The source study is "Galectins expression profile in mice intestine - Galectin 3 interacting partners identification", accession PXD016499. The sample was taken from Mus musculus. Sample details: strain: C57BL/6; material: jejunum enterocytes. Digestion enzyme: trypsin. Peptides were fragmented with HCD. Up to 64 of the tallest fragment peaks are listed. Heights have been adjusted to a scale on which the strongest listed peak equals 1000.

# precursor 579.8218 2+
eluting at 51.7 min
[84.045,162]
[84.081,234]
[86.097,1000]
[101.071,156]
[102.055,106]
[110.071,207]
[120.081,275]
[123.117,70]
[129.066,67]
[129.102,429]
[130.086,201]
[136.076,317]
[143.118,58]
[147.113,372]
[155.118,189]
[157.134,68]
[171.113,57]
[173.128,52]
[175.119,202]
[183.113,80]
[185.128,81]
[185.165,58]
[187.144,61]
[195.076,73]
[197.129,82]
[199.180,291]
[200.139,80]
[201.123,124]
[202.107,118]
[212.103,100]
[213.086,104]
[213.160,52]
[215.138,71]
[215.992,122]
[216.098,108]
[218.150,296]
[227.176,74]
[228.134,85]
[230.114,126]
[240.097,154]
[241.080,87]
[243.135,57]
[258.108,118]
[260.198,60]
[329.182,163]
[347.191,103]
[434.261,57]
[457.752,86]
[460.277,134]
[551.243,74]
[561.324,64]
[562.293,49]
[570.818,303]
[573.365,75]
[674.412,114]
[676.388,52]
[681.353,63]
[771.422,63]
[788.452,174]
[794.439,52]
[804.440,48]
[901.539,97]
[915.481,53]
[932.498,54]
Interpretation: QEINTLLEAK
Posterior probability: 99%
Modifications: none
Chemical formula: C50H87N13O18
Precursor error: -0.1 ppm
Explained intensity: 66%
Bond coverage: 8 of 9
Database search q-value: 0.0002
Protein: Rho-associated protein kinase 1 (Rock1, P70335)
Position in protein: 809-818
Order not shown by the fragments: Q1-E2
Ion assignments: 147.113 [y1 +K]; 218.150 [y2 +A]; 347.191 [y3 +E]; 460.277 [y4 +L]; 573.365 [y5 +L]; 674.412 [y6 +T]; 788.452 [y7 +N]; 901.539 [y8 +I]; 258.108 [b2 +QE]; 129.102 [y1-H2O]; 130.086 [y1-NH3]; 200.139 [y2-H2O]; 201.123 [y2-NH3]; 329.182 [y3-H2O]; 771.422 [y7-NH3]; 240.097 [b2-H2O]; 241.080 [b2-NH3]; 681.353 [b6-H2O]; 794.439 [b7-H2O]; 101.071 [a1]; 230.114 [a2]; 570.818 [precursor-H2O++]; 187.144 [internal TL-CO]; 197.129 [internal TL-H2O]; 199.180 [internal LL-CO]; 215.138 [internal TL]; 216.098 [internal NT]; 227.176 [internal LL]; 228.134 [internal IN]; 243.135 [internal EI]; 84.045 [Imm-E-H2O]; 84.081 [Imm-K-NH3]; 86.097 [Imm-L/I]; 102.055 [Imm-E]